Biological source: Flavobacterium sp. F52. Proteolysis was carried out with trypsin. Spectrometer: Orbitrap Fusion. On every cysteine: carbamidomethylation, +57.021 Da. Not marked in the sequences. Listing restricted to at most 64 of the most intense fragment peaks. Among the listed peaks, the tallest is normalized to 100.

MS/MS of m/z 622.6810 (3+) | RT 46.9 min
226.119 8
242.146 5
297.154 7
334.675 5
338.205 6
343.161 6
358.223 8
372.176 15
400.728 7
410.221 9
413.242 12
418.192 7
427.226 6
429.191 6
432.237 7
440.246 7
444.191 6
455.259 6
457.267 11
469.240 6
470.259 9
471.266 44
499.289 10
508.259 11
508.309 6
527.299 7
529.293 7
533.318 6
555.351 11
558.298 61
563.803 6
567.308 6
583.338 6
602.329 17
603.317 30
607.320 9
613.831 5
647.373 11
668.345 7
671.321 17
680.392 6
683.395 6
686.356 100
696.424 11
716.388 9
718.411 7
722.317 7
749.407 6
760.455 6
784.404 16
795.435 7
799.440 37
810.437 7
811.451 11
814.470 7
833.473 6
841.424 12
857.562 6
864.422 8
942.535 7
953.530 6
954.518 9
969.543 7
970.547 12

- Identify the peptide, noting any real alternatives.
    EELIGEIIGLLQSPAQR	almost certain

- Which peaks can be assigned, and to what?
  297.154 is int PAQ; 334.675 is y6-H2O 2+; 372.176 is b3; 471.266 is y4; 558.298 is y5; 668.345 is y6-H2O; 671.321 is b6; 686.356 is y6; 784.404 is b7; 799.440 is y7; 954.518 is b9; 969.543 is y9